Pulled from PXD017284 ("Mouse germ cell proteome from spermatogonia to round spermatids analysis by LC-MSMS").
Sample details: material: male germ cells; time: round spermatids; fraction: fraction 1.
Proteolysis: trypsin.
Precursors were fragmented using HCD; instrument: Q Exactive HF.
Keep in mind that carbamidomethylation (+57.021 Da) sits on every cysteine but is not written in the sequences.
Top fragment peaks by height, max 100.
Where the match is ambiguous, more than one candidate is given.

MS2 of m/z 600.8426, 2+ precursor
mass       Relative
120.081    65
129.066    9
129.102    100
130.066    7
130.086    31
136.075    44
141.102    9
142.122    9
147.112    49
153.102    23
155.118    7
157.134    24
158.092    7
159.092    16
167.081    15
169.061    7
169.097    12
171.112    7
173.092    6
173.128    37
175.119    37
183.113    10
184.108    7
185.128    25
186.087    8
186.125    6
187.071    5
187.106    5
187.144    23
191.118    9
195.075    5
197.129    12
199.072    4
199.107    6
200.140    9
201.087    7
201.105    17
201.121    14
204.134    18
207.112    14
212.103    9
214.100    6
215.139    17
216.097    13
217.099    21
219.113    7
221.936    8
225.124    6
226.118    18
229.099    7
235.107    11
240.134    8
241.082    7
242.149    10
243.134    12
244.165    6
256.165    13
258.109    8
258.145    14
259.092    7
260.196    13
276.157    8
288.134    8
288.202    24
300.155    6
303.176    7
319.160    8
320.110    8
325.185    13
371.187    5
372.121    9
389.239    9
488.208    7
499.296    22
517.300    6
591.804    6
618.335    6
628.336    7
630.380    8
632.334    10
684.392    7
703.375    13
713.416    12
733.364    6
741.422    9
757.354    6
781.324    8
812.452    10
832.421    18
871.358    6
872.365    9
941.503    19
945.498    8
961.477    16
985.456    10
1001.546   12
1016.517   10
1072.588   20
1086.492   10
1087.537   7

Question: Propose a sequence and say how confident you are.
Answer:
1) KAEELLQELK (99%)

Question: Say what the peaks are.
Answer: y1+ 147.112; y2+ 260.196; y3+ 389.239; y4+ 517.300; y5+ 630.380; y8+ 1001.546; y9+ 1072.588; b2+ 200.140; b6+ 684.392; b7+ 812.452; b8+ 941.503; y1-H2O+ 129.102; y1-NH3+ 130.086; b2-NH3+ 183.113

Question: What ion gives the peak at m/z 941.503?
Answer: Ion b8+ is the peak at m/z 941.503: the first 8 residues (KAEELLQE), charge 1+.

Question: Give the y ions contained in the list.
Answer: y1, y2, y3, y4, y5, y8 and y9.